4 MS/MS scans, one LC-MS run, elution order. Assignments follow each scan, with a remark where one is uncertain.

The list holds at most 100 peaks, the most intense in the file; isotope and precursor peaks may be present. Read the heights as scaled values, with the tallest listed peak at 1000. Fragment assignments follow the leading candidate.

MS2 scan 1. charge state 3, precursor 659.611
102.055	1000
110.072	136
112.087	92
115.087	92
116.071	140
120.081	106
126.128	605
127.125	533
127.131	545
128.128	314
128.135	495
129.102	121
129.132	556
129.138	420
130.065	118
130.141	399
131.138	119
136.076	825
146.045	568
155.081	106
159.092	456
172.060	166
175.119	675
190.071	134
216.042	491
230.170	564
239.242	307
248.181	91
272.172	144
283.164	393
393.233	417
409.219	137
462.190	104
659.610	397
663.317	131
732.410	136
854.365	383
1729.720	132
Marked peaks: y1 175.12 | y4(2+) 283.16 | y6(2+) 462.19 | b1 393.23 | b4 854.37 | y5-17 663.32 | parent(3+) 659.61 | imm(E) 102.06 | imm(R-17) 112.09 | imm(Y) 136.08 | imm(W) 159.09 | imm(Y(ph)) 216.04 | tag ion 230.17 | tag reporter 126.13 | tag reporter 127.13 | tag reporter 127.13 | tag reporter 128.13 | tag reporter 128.14 | tag reporter 129.13 | tag reporter 129.14 | tag reporter 130.14 | tag reporter 131.14
Best candidate: [TMT6plex]-YWC[Carbamidomethyl]DAEY[Phospho]DAYRR
Confidence: strong
Not ruled out: none
PTMs: a TMT 6/10/11-plex tag on the N-terminus, carbamidomethylation on C3 and phosphorylation on Y7
Molecular formula: C82[13C]4H119N21[15N]O28PS
Share of listed intensity explained: 79%
Observed mass: 1975.811 Da

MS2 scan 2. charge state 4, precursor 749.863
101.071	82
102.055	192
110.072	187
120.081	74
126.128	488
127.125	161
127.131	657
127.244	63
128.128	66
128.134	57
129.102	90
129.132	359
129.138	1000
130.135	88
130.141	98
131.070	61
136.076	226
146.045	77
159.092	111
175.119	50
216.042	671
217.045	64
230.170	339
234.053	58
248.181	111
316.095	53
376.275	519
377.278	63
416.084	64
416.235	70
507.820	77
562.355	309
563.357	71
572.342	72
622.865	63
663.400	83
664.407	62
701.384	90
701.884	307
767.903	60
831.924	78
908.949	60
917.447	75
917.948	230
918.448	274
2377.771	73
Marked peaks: y1 376.28 | y2 562.36 | y3 663.40 | b2 416.24 | b5(2+) 507.82 | b6(2+) 572.34 | b8(2+) 701.38 | b12(2+) 917.45 | int. GDY[Phospho] 416.08 | imm(Q) 101.07 | imm(E) 102.06 | imm(Y) 136.08 | imm(W) 159.09 | imm(Y(ph)) 216.04 | tag ion 230.17 | tag reporter 126.13 | tag reporter 127.13 | tag reporter 127.13 | tag reporter 128.13 | tag reporter 128.13 | tag reporter 129.13 | tag reporter 129.14 | tag reporter 130.14 | tag reporter 130.14 | imm(Y(ph)) isotope 217.05 | y1 isotope 377.28 | y2 isotope 563.36 | y3 isotope 664.41
Best candidate: [TMT6plex]-DALQK[TMT6plex]EEEMEGDY[Phospho]QETWK[TMT6plex]
Confidence: strong
Not ruled out: none
PTMs: a TMT 6/10/11-plex tag on the N-terminus, a TMT 6/10/11-plex tag on K5, phosphorylation on Y13 and a TMT 6/10/11-plex tag on K18
Molecular formula: C119[13C]12H202N26[15N]3O46PS
Share of listed intensity explained: 76%
Observed mass: 2995.423 Da

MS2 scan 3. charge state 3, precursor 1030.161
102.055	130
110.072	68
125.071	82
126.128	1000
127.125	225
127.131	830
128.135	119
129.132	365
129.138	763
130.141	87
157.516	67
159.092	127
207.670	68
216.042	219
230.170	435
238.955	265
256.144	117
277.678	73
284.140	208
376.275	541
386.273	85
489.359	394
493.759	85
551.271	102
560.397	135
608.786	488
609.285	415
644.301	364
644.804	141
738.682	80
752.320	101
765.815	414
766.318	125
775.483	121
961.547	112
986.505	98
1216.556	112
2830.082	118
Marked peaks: y1 376.28 | y2 489.36 | y3 560.40 | y5 775.48 | y7 961.55 | b1 386.27 | b6 986.51 | b6(2+) 493.76 | b7(2+) 551.27 | b8 1216.56 | b8(2+) 608.79 | b9(2+) 644.30 | b10(2+) 765.82 | int. PW-28 256.14 | int. PW 284.14 | imm(E) 102.06 | imm(W) 159.09 | imm(Y(ph)) 216.04 | tag ion 230.17 | tag reporter 126.13 | tag reporter 127.13 | tag reporter 127.13 | tag reporter 128.14 | tag reporter 129.13 | tag reporter 129.14 | tag reporter 130.14 | b8(2+) isotope 609.29 | b9(2+) isotope 644.80 | b10(2+) isotope 766.32
Best candidate: [TMT6plex]-RLEENDDDAY[Phospho]LNSPWADNTALK[TMT6plex]
Confidence: strong
Not ruled out: [TMT6plex]-RLEENDDDAYLNS[Phospho]PWADNTALK[TMT6plex], very weak
Localization is not certain.
PTMs: a TMT 6/10/11-plex tag on the N-terminus, phosphorylation on Y10 and a TMT 6/10/11-plex tag on K22
Molecular formula: C125[13C]8H205N32[15N]2O48P
Share of listed intensity explained: 90%
Observed mass: 3087.461 Da

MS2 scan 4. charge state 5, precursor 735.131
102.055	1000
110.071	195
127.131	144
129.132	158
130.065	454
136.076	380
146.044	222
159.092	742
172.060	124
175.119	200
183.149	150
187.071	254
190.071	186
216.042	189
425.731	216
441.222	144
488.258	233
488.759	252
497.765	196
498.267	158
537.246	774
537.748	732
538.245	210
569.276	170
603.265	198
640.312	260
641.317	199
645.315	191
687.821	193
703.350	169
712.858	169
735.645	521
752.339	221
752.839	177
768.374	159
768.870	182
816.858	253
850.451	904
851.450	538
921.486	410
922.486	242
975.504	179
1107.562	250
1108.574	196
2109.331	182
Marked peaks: y1 175.12 | y3 441.22 | y4 569.28 | y5 640.31 | y7 850.45 | y7(2+) 425.73 | y8 921.49 | y9 1107.56 | b6(2+) 537.25 | b9(2+) 687.82 | b10(2+) 752.34 | b11(2+) 816.86 | b6-98 975.50 | b6-98(2+) 488.26 | b10-98(2+) 703.35 | int. GE 187.07 | imm(E) 102.06 | imm(H) 110.07 | imm(Y) 136.08 | imm(W) 159.09 | imm(Y(ph)) 216.04 | tag reporter 127.13 | tag reporter 129.13 | b6-98(2+) isotope 488.76 | b6(2+) isotope 537.75 | b6(2+) 2nd isotope 538.25 | y5 isotope 641.32 | b10(2+) isotope 752.84 | y7 isotope 851.45 | y8 isotope 922.49 | y9 isotope 1108.57
Best candidate: [TMT6plex]-LRS[Phospho]YEDMIGEEVPSDQY[Phospho]YWAPLAQHER
Confidence: weak
Not ruled out: [TMT6plex]-LRS[Phospho]YEDMIGEEVPSDQYY[Phospho]WAPLAQHER, very weak; [TMT6plex]-LRS[Phospho]YEDMIGEEVPS[Phospho]DQYYWAPLAQHER, very weak
Localization is not certain.
Observed mass: 3670.619 Da

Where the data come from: Source species: Homo sapiens. Tryptic digestion, phosphotyrosine immunoprecipitation followed by IMAC enrichment; label-free LC-MS/MS on a Q Exactive. Conditions of this sample: material: epithelial cells; health: HER2-positive breast cancer; extract: phosphotyrosine immunoprecipitation and IMAC phosphopeptide enrichment. The proteins had been digested by trypsin. The instrument was Q Exactive, and the fragmentation method was HCD.